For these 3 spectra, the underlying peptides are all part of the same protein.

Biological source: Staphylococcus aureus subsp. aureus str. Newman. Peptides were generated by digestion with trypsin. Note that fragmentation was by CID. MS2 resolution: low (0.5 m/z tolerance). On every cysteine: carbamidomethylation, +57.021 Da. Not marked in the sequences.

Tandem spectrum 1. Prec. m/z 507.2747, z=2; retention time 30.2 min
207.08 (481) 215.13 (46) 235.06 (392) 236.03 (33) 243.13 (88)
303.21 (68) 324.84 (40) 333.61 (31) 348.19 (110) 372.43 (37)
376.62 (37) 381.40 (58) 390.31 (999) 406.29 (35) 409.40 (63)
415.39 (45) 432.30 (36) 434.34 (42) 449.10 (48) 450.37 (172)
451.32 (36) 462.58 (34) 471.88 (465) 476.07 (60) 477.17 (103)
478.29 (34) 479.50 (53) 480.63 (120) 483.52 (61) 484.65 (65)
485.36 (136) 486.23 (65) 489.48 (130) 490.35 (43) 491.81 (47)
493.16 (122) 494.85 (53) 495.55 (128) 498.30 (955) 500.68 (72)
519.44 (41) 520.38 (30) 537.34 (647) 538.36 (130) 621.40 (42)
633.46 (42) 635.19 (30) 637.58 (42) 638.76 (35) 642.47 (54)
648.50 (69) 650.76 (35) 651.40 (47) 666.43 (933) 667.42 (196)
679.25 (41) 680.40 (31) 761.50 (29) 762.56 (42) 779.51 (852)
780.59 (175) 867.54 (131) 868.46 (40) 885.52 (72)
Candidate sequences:
* AYLESFRK - firm, 99%
Ion assignments:
207.08 (481) [a2] 215.13 (46) [n/a] 235.06 (392) [b2] 236.03 (33) [n/a] 243.13 (88) [n/a]
303.21 (68) [y2] 324.84 (40) [n/a] 333.61 (31) [n/a] 348.19 (110) [b3] 372.43 (37) [n/a]
376.62 (37) [n/a] 381.40 (58) [n/a] 390.31 (999) [y6++] 406.29 (35) [n/a] 409.40 (63) [n/a]
415.39 (45) [n/a] 432.30 (36) [y3-H2O] 434.34 (42) [n/a] 449.10 (48) [n/a] 450.37 (172) [y3]
451.32 (36) [y3 13C] 462.58 (34) [n/a] 471.88 (465) [y7++] 476.07 (60) [n/a] 477.17 (103) [b4]
478.29 (34) [b4 13C] 479.50 (53) [n/a] 480.63 (120) [n/a] 483.52 (61) [n/a] 484.65 (65) [n/a]
485.36 (136) [n/a] 486.23 (65) [n/a] 489.48 (130) [n/a] 490.35 (43) [n/a] 491.81 (47) [n/a]
493.16 (122) [n/a] 494.85 (53) [n/a] 495.55 (128) [n/a] 498.30 (955) [parent-H2O++] 500.68 (72) [n/a]
519.44 (41) [n/a] 520.38 (30) [n/a] 537.34 (647) [y4] 538.36 (130) [y4 13C] 621.40 (42) [n/a]
633.46 (42) [n/a] 635.19 (30) [n/a] 637.58 (42) [n/a] 638.76 (35) [n/a] 642.47 (54) [n/a]
648.50 (69) [n/a] 650.76 (35) [n/a] 651.40 (47) [n/a] 666.43 (933) [y5] 667.42 (196) [y5 13C]
679.25 (41) [n/a] 680.40 (31) [n/a] 761.50 (29) [y6-H2O] 762.56 (42) [n/a] 779.51 (852) [y6]
780.59 (175) [y6 13C] 867.54 (131) [b7] 868.46 (40) [b7 13C] 885.52 (72) [n/a]

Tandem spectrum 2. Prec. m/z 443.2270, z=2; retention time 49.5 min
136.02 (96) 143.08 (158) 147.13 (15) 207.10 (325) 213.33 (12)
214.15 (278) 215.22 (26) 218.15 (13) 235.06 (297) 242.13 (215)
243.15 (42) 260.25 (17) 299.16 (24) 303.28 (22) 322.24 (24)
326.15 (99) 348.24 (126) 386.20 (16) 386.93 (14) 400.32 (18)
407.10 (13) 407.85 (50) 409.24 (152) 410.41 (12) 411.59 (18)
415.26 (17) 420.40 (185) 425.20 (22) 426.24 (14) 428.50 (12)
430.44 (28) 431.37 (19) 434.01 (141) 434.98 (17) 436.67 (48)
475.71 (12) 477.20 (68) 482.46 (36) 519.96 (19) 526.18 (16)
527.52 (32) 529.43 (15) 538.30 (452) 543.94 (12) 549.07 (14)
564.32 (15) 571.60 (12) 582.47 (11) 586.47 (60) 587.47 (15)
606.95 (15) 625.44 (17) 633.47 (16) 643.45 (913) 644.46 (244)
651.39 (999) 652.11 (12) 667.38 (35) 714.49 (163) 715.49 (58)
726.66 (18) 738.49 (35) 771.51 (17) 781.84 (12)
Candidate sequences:
* AYLESFR - firm, 99%
Ion assignments:
136.02 (96) [immonium Y] 143.08 (158) [n/a] 147.13 (15) [n/a] 207.10 (325) [a2] 213.33 (12) [n/a]
214.15 (278) [n/a] 215.22 (26) [n/a] 218.15 (13) [n/a] 235.06 (297) [b2] 242.13 (215) [n/a]
243.15 (42) [n/a] 260.25 (17) [n/a] 299.16 (24) [n/a] 303.28 (22) [n/a] 322.24 (24) [y2]
326.15 (99) [y5++] 348.24 (126) [b3] 386.20 (16) [n/a] 386.93 (14) [n/a] 400.32 (18) [n/a]
407.10 (13) [n/a] 407.85 (50) [y6++] 409.24 (152) [y3] 410.41 (12) [y3 13C] 411.59 (18) [n/a]
415.26 (17) [n/a] 420.40 (185) [n/a] 425.20 (22) [n/a] 426.24 (14) [n/a] 428.50 (12) [n/a]
430.44 (28) [n/a] 431.37 (19) [n/a] 434.01 (141) [parent-H2O++] 434.98 (17) [n/a] 436.67 (48) [n/a]
475.71 (12) [n/a] 477.20 (68) [b4] 482.46 (36) [n/a] 519.96 (19) [n/a] 526.18 (16) [n/a]
527.52 (32) [n/a] 529.43 (15) [n/a] 538.30 (452) [y4] 543.94 (12) [n/a] 549.07 (14) [n/a]
564.32 (15) [n/a] 571.60 (12) [n/a] 582.47 (11) [n/a] 586.47 (60) [n/a] 587.47 (15) [n/a]
606.95 (15) [n/a] 625.44 (17) [n/a] 633.47 (16) [n/a] 643.45 (913) [n/a] 644.46 (244) [n/a]
651.39 (999) [y5] 652.11 (12) [n/a] 667.38 (35) [n/a] 714.49 (163) [n/a] 715.49 (58) [n/a]
726.66 (18) [n/a] 738.49 (35) [n/a] 771.51 (17) [n/a] 781.84 (12) [n/a]

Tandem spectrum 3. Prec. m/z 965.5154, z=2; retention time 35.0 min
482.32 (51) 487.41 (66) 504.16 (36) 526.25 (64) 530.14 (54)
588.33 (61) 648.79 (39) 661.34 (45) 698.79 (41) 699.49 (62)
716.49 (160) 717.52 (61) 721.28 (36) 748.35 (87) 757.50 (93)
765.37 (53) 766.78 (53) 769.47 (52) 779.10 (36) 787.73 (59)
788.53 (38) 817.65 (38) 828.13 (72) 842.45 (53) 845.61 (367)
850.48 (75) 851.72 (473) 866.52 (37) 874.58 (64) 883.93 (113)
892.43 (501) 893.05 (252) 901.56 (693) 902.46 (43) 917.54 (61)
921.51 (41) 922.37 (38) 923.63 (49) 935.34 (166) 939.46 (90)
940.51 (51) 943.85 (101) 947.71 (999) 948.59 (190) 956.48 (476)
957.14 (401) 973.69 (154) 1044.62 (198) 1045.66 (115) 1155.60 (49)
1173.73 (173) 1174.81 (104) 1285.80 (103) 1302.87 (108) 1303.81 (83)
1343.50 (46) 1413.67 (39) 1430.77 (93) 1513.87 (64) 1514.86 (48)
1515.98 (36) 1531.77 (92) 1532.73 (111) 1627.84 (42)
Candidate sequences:
* EVGLTQEEAKEQTALRK - firm, 99%
Ion assignments:
482.32 (51) [b5-H2O] 487.41 (66) [y4] 504.16 (36) [n/a] 526.25 (64) [n/a] 530.14 (54) [n/a]
588.33 (61) [y5] 648.79 (39) [n/a] 661.34 (45) [n/a] 698.79 (41) [n/a] 699.49 (62) [y6-NH3]
716.49 (160) [y6] 717.52 (61) [y6 13C] 721.28 (36) [n/a] 748.35 (87) [n/a] 757.50 (93) [b7]
765.37 (53) [n/a] 766.78 (53) [n/a] 769.47 (52) [n/a] 779.10 (36) [n/a] 787.73 (59) [n/a]
788.53 (38) [n/a] 817.65 (38) [n/a] 828.13 (72) [n/a] 842.45 (53) [n/a] 845.61 (367) [y7]
850.48 (75) [n/a] 851.72 (473) [y15++] 866.52 (37) [n/a] 874.58 (64) [n/a] 883.93 (113) [n/a]
892.43 (501) [b16++ or y16-H2O++] 893.05 (252) [n/a] 901.56 (693) [n/a] 902.46 (43) [n/a] 917.54 (61) [n/a]
921.51 (41) [n/a] 922.37 (38) [n/a] 923.63 (49) [n/a] 935.34 (166) [n/a] 939.46 (90) [b9-H2O]
940.51 (51) [n/a] 943.85 (101) [n/a] 947.71 (999) [n/a] 948.59 (190) [n/a] 956.48 (476) [parent-H2O++]
957.14 (401) [n/a] 973.69 (154) [y8] 1044.62 (198) [y9] 1045.66 (115) [y9 13C] 1155.60 (49) [y10-H2O]
1173.73 (173) [y10] 1174.81 (104) [y10 13C] 1285.80 (103) [y11-NH3] 1302.87 (108) [y11] 1303.81 (83) [y11 13C]
1343.50 (46) [n/a] 1413.67 (39) [n/a] 1430.77 (93) [y12] 1513.87 (64) [y13-H2O] 1514.86 (48) [n/a]
1515.98 (36) [n/a] 1531.77 (92) [y13] 1532.73 (111) [n/a] 1627.84 (42) [n/a]

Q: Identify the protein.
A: UPF0291 protein SAV1341 (SAV1341, P60074).

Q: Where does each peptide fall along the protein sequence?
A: EVGLTQEEAKEQTALRK (20-36), AYLESFR (37-43), AYLESFRK (37-44).

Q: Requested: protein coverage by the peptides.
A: Coverage by residue: 25 of 79 (32%).